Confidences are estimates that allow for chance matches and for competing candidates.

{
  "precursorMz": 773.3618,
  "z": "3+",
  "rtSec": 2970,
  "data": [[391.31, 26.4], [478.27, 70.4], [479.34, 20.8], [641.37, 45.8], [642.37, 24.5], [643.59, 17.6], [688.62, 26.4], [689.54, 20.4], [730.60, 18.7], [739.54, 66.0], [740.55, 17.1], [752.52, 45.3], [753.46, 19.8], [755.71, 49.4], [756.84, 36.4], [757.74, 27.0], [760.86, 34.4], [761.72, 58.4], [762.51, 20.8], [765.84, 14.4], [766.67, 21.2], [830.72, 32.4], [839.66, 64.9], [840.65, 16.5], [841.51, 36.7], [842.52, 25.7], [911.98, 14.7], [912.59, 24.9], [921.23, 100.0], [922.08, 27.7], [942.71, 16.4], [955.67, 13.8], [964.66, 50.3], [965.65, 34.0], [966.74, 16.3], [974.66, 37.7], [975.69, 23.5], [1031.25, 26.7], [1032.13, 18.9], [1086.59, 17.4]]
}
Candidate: GSLLDDSAGKSTEDTAEYSPFK (probable)
Formula: C99H152N24O40
Monoisotopic mass: 2317.0598 Da
Mass error: +1.6 ppm
Matched intensity: 52%
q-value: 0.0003
Source protein: Androgen receptor (AR, P10275)
Species: Homo sapiens
Peaks accounted for:
- b18^2, 921.23
- y4, 478.27
- b15^2, 739.54
- b17^2, 839.66
- b19^2, 964.66
- y5, 641.37
- y18^2, 974.66
- y7, 841.51
- y19^2, 1031.25
- y3, 391.31
- y7 isotope, 842.52
- y5 isotope, 642.37
- y4 isotope, 479.34
- b15-H2O^2, 730.60
- b21^2, 1086.59
- b18-H2O^2, 911.98
- b19-H2O^2, 955.67

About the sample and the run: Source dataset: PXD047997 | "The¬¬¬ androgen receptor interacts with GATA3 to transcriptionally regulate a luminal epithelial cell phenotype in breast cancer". Source species: Homo sapiens. Conditions of this sample: material: breast cancer cell line chromatin; extract: chromatin immunoprecipitation (RIME). Proteins were proteolysed with trypsin. Fragmentation was carried out by CID, with LTQ Orbitrap Velos as the instrument. Expect fragment mass errors of up to 0.5 m/z.